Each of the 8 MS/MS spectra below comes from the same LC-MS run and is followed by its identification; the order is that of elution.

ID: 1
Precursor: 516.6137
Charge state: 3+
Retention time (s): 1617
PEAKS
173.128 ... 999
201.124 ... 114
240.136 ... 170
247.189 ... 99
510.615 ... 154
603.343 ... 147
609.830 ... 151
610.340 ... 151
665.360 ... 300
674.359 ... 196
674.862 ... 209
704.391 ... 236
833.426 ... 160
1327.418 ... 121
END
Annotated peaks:
  173.128 a2
  201.124 b2
  510.615 p-H2O(3+)
  603.343 y5
  609.830 y10(2+)
  665.360 y11-H2O(2+)
  674.359 y11(2+)
  674.862 y11(2+) isotope
  704.391 y6
  833.426 y7
Best hit: SLEKEKETSQQLK, probability 90%
Theoretical neutral mass: 1546.8203 Da | Intensity explained: 83% | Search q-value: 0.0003 | Protein: Early endosome antigen 1 (Eea1, Q8BL66) | Observed mass: 1546.819 Da | Order not shown by the fragments: S1-L2, K4-K6, S9-K13

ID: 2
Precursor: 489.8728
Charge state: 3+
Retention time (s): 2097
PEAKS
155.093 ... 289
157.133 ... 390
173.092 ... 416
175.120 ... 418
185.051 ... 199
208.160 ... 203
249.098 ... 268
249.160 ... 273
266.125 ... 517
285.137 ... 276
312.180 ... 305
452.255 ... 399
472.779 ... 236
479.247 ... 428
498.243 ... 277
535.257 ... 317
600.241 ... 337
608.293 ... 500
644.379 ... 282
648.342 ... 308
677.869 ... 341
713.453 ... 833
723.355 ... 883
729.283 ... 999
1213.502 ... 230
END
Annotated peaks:
  285.137 b2
  479.247 y5
  600.241 b5
  608.293 y6
  729.283 b6
Best hit: FHADEEMEGTSSK, probability 90%
Theoretical neutral mass: 1466.5984 Da | Intensity explained: 26% | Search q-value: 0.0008 | Protein: Phosphatidylinositol 3,4,5-trisphosphate-dependent Rac exchanger 1 protein (Prex1, Q69ZK0) | Observed mass: 1466.597 Da | Order not shown by the fragments: F1-H2, A3-E5, G9-K13

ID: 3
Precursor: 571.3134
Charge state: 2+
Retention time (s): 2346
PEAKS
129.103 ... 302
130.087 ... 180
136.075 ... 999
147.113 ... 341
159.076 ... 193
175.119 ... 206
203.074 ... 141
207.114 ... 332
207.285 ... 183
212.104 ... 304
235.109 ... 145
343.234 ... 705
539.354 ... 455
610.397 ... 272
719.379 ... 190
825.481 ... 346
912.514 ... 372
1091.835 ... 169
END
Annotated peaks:
  129.103 y1-H2O
  130.087 y1-NH3
  147.113 y1
  159.076 b2
  212.104 b3-H2O
  343.234 y3
  539.354 y5
  610.397 y6
  825.481 y8
  912.514 y9
Best hit: ASASSQAPVPVK, probability 99%
Theoretical neutral mass: 1140.6139 Da | Intensity explained: 59% | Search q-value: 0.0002 | Protein: Phosphatidylinositol 3,4,5-trisphosphate 5-phosphatase 1 (Inpp5d, Q9ES52) | Observed mass: 1140.612 Da | Order not shown by the fragments: A1-S2, S5-Q6, P8-V9, P10-V11

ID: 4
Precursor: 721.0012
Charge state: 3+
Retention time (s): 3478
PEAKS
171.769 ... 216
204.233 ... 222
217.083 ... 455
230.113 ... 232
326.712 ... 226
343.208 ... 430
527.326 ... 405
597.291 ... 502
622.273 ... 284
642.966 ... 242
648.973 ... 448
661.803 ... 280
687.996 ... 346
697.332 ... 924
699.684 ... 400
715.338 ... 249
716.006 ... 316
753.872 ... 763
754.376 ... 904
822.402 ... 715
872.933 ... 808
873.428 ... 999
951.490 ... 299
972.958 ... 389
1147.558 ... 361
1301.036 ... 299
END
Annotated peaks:
  217.083 b2
  597.291 y10(2+)
  697.332 y12(2+)
  715.338 p-NH3(3+)
  753.872 y13(2+)
  754.376 y13(2+) isotope
  822.402 y14(2+)
  872.933 y15(2+)
  873.428 y15(2+) isotope
  972.958 y17(2+)
Best hit: TDAETHLAEMRQEAQSTSR, probability 90%
Theoretical neutral mass: 2159.9866 Da | Intensity explained: 57% | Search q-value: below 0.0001 | Protein: Nuclear mitotic apparatus protein 1 (Numa1, E9Q7G0) | Observed mass: 2159.982 Da | Order not shown by the fragments: T1-D2, A3-E4, A8-E9, M10-R19

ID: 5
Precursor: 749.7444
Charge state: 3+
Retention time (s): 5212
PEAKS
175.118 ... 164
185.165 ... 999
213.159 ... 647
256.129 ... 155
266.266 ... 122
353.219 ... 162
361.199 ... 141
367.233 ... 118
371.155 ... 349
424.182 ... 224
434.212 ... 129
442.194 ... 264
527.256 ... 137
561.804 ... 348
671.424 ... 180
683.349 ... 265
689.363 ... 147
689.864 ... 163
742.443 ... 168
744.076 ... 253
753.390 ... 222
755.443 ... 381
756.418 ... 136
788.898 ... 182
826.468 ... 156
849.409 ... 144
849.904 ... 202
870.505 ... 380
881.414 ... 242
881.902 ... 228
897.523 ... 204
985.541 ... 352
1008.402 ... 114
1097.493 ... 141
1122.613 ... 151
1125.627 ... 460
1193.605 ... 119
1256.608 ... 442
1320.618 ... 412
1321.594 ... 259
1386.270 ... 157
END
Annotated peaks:
  175.118 y1
  561.804 y10(2+)
  671.424 y6
  689.363 b13(2+)
  689.864 b13(2+) isotope
  742.443 y7
  744.076 p-NH3(3+)
  753.390 b14(2+)
  755.443 b7
  788.898 b15(2+)
  826.468 b8
  870.505 y8
  897.523 b9
  985.541 y9
  1122.613 y10
  1125.627 b11
Best hit: RIVITGDAALDHDQALAQAIR, probability 90%
Theoretical neutral mass: 2246.2131 Da | Intensity explained: 38% | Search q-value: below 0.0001 | Protein: Band 4.1-like protein 2 (Epb41l2, O70318) | Observed mass: 2246.211 Da | Order not shown by the fragments: R1-D7, L10-D11, L16-I20

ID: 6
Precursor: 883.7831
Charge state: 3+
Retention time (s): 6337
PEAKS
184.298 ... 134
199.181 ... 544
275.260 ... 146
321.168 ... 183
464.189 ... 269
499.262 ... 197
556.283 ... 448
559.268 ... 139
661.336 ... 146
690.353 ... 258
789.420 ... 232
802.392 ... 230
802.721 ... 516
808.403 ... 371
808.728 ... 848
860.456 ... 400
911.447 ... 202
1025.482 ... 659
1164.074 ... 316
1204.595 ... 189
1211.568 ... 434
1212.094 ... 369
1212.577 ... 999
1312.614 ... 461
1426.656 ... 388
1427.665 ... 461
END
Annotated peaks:
  199.181 a2
  464.189 int. PGGHD
  661.336 y5
  690.353 b7
  911.447 y7
  1025.482 y8
  1211.568 y9
  1212.094 y21(2+)
  1312.614 y10
  1426.656 y11
  1427.665 y11 isotope
Best hit: LLPGGHDLLVAHNTWNSYQNMLR, probability 90%
Theoretical neutral mass: 2648.3282 Da | Intensity explained: 44% | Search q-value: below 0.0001 | Protein: Putative phospholipase B-like 2 (Plbd2, Q3TCN2) | Observed mass: 2648.327 Da | Order not shown by the fragments: P3-D7, L8-H12, S17-Y18, Q19-R23

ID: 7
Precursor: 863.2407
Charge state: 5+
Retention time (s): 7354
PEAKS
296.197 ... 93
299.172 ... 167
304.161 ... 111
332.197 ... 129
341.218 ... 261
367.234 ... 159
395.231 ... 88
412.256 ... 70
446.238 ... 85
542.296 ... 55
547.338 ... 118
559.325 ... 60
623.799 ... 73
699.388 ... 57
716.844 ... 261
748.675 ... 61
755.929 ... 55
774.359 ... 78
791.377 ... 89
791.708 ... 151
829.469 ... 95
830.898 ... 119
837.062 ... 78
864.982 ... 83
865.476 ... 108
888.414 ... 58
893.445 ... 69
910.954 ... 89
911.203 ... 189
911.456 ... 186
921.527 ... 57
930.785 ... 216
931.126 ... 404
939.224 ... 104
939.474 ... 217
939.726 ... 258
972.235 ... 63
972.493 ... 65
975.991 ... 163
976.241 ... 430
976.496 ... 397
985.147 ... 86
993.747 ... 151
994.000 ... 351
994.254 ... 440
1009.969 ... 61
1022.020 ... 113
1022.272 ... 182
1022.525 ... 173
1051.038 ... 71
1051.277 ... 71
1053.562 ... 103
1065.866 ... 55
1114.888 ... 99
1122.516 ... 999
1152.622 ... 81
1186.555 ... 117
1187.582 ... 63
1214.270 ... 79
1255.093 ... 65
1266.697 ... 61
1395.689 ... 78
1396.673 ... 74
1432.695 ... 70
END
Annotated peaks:
  299.172 int. NLA
  304.161 y2
  332.197 int. LAF
  341.218 b3
  395.231 b4-NH3
  412.256 b4
  446.238 int. NLAF
  542.296 b5-NH3
  547.338 int. PALHK
  559.325 b5
  623.799 y11(2+)
  716.844 y12(2+)
  748.675 y19(3+)
  774.359 y13(2+)
  791.377 y20(3+)
  791.708 y20(3+) isotope
  830.898 y14(2+)
  837.062 y21(3+)
  888.414 y15(2+)
  930.785 y24(3+)
  931.126 y24(3+) isotope
  985.147 y25(3+)
  1065.866 y27(3+)
  1114.888 y28(3+)
  1122.516 y19(2+)
  1186.555 y20(2+)
  1214.270 y31(3+)
  1255.093 y21(2+)
  1395.689 y24(2+)
  1432.695 y12
Best hit: LNLAFIANLFNKYPALHKPENQDIDWGALEGETREER, probability 90%
Theoretical neutral mass: 4311.1713 Da | Intensity explained: 47% | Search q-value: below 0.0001 | Protein: Plastin-2 (Lcp1, Q61233) | Observed mass: 4311.167 Da | Order not shown by the fragments: L1-L3, A7-L9, N11-K12, P14-L16, P19-Q22, G27-E35, E36-R37

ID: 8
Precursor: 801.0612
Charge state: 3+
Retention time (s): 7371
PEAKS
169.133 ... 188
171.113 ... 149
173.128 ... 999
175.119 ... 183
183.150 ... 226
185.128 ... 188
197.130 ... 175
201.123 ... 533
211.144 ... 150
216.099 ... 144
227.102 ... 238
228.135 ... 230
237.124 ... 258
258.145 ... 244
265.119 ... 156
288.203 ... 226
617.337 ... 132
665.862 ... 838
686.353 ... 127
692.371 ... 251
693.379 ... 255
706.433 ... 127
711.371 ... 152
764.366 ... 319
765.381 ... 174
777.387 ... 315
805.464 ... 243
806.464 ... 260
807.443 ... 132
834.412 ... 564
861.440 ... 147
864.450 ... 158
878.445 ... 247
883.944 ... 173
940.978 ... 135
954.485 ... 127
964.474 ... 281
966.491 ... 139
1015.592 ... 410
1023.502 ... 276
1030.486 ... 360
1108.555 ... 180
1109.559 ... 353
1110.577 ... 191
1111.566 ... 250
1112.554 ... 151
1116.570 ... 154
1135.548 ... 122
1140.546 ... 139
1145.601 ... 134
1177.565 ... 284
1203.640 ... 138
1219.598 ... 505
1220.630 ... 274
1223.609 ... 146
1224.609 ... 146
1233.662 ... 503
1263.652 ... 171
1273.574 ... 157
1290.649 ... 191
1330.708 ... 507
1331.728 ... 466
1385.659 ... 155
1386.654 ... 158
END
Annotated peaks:
  175.119 y1
  288.203 y2
  686.353 b6
  764.366 y6
  861.440 b15-NH3(2+)
  964.474 y8
  1030.486 b9
  1111.566 y9
  1177.565 b10
  1224.609 y10
  1290.649 b11
Best hit: VSIRDDQTDFIFTVTMEDLR, probability 90%
Theoretical neutral mass: 2400.1631 Da | Intensity explained: 16% | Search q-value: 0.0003 | Observed mass: 2400.162 Da | Order not shown by the fragments: V1-D6, Q7-D9, T13-V14, T15-D18

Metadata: The origin of the sample is Mus musculus. Enzymatic digestion was performed using trypsin. Acquisition: HCD on Orbitrap Exploris 480.